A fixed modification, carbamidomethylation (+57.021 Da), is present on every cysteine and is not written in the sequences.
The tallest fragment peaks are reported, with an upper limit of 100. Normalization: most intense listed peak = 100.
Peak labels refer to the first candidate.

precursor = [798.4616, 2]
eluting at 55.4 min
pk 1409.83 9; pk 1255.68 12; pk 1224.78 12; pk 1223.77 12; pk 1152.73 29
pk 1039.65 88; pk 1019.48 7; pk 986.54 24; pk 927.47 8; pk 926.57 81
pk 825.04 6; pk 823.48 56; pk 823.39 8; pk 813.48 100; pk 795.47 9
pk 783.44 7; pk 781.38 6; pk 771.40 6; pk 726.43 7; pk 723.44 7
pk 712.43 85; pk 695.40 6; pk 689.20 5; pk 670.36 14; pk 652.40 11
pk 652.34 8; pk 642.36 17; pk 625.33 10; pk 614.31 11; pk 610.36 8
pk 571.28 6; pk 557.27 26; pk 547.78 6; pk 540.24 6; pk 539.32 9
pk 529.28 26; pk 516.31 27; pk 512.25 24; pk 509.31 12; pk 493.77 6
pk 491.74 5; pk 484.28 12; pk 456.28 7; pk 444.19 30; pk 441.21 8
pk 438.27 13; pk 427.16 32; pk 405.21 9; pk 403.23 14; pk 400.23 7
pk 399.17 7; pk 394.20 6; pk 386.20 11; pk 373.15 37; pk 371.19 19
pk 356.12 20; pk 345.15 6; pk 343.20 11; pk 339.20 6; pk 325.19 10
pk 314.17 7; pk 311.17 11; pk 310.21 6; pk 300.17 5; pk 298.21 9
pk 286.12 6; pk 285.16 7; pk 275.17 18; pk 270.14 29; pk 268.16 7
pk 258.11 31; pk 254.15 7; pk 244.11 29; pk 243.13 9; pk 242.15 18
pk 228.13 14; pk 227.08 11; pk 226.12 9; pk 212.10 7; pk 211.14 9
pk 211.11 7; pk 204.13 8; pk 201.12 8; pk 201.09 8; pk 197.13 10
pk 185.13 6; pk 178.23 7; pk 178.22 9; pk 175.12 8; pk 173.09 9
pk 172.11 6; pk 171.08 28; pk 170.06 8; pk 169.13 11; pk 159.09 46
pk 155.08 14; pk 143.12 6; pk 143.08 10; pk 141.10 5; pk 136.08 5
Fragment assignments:
m/z 159.09: imm W
m/z 169.13: int. PV-CO
m/z 173.09: int. EA-CO
m/z 185.13: int. AL
m/z 197.13: int. PV
m/z 201.09: int. EA
m/z 204.13: y(2)
m/z 242.15: int. LQ
m/z 244.11: b(2)
m/z 258.11: int. GEA
m/z 275.17: y(3)
m/z 298.21: int. ALL
m/z 310.21: int. PVL
m/z 314.17: int. EAL
m/z 345.15: a(3)
m/z 371.19: int. GEAL
m/z 373.15: b(3)
m/z 386.20: y(4)-NH3
m/z 403.23: y(4)
m/z 438.27: int. PVLQ
m/z 444.19: b(4)
m/z 509.31: int. PVLQA
m/z 516.31: y(5)
m/z 529.28: a(5)
m/z 557.27: b(5)
m/z 642.36: a(6)
m/z 652.34: b(6)-H2O
m/z 670.36: b(6)
m/z 695.40: y(7)-NH3
m/z 712.43: y(7)
m/z 783.44: b(7)
m/z 795.47: y(8)-H2O
m/z 813.48: y(8)
m/z 926.57: y(9)
m/z 1039.65: y(10)
m/z 1152.73: y(11)
m/z 1223.77: y(12)
m/z 1224.78: y(12) iso1
m/z 1409.83: y(14)
Putative peptide: WGEALLITPVLQAGK
Probability: 99%
Calculated monoisotopic mass: 1594.9083 Da
Intensity explained: 59%
Bond coverage: 12 of 14
Protein match: Lysosomal alpha-glucosidase (GAA, P10253)
Species: Homo sapiens
Measured neutral mass: 1594.909 Da
Cleavage: one end was not made by the enzyme

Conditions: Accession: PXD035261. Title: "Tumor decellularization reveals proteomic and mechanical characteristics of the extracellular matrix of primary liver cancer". In terms of species, the sample is from Homo sapiens. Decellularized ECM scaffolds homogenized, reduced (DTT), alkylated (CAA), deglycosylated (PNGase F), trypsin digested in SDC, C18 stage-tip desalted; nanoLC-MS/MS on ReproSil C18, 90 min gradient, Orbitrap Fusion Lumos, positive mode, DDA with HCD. The peptides result from digestion with trypsin. Run on Orbitrap Fusion Lumos, fragmented with HCD.